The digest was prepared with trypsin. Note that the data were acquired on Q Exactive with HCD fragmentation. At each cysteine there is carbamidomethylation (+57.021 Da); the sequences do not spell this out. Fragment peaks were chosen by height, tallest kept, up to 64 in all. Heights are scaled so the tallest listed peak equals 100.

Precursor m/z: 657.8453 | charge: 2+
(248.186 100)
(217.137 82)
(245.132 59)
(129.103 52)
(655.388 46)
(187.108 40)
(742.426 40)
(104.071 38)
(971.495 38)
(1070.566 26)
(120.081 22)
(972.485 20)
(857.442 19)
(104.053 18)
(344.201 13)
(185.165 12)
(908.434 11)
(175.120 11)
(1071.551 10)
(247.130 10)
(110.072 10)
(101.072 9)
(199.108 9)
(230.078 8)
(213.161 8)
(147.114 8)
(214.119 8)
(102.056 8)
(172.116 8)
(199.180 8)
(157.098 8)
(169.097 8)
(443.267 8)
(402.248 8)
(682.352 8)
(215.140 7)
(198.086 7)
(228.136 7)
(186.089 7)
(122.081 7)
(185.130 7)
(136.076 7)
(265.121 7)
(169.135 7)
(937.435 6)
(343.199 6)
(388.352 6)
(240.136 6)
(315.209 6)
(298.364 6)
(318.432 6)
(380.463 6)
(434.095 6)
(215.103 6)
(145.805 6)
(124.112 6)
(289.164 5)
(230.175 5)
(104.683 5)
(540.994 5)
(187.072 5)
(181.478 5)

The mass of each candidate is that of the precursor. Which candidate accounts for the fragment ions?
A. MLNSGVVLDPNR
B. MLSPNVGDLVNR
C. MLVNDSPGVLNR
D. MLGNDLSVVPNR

C. How many b and y ions match? 4 for A, 4 for B, 10 for C and 4 for D.

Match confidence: confident
Explained peaks:
ion	m/z
Imm-M	104.05
y1	175.12
a2	217.14
b2	245.13
y2	289.16
b3	344.20
y3	402.25
y6	655.39
y7	742.43
y8	857.44
y9	971.50
y10	1070.57